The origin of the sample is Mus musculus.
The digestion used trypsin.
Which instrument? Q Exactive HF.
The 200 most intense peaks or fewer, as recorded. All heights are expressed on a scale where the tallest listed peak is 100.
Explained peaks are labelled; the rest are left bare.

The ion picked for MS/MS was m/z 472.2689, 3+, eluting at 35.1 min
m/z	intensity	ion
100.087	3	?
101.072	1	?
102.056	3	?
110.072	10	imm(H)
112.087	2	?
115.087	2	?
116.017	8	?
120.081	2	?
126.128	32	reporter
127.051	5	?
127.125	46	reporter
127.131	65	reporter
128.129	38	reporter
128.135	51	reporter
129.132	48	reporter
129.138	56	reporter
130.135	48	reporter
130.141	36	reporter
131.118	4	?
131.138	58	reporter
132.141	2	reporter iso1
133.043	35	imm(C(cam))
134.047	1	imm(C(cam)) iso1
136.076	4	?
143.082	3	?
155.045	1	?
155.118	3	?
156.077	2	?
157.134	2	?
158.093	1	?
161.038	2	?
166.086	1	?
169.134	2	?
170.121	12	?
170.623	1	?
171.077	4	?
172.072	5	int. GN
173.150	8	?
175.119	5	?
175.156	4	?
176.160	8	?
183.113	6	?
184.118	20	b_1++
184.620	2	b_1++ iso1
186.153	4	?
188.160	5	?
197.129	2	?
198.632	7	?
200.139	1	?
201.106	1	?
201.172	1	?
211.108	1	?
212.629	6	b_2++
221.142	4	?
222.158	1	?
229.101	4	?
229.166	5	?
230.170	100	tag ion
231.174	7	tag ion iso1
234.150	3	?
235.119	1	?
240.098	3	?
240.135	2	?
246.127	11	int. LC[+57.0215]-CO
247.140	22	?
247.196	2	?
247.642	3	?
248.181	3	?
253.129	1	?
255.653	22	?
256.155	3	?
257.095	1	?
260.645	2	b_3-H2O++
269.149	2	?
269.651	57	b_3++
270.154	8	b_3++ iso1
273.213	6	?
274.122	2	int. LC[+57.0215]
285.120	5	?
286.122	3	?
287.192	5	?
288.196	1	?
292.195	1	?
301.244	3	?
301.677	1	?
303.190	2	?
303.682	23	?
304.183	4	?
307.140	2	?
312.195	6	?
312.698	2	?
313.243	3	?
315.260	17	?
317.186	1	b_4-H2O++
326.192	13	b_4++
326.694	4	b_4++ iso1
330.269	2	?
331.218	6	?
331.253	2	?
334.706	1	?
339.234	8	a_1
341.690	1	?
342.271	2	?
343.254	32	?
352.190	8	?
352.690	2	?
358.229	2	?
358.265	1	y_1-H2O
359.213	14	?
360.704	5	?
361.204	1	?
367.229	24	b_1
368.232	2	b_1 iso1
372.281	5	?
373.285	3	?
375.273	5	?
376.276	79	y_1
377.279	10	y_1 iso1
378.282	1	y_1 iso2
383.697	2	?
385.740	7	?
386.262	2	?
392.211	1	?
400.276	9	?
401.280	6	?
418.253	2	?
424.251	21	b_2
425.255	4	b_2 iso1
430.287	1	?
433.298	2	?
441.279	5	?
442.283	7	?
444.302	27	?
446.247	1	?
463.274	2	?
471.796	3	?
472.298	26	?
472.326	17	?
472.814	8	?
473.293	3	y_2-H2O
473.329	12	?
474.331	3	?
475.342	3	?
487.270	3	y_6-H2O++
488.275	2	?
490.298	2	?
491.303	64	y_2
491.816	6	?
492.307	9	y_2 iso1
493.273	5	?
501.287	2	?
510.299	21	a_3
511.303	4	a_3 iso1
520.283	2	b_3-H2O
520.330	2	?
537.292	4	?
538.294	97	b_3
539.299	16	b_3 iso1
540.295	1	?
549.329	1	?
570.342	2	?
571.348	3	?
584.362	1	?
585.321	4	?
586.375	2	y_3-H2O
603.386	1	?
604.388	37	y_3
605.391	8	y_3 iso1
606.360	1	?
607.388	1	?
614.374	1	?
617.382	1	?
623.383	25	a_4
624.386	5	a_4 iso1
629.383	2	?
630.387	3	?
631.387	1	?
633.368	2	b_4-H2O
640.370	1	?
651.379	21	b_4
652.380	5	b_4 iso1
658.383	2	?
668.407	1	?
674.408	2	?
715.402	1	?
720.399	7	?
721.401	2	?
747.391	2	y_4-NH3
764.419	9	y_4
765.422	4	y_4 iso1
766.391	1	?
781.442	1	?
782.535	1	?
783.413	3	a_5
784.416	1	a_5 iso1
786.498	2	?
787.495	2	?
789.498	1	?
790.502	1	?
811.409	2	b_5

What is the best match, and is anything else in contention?
[+229.1629]-HGNLC[+57.0215]LDK[+229.1629]
Match confidence: 99%

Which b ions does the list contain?
b1, b2, b3, b4 and b5.

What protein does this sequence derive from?
UDP-N-acetylglucosamine--peptide N-acetylglucosaminyltransferase 110 kDa subunit (Ogt, Q8CGY8), residues 527 to 534.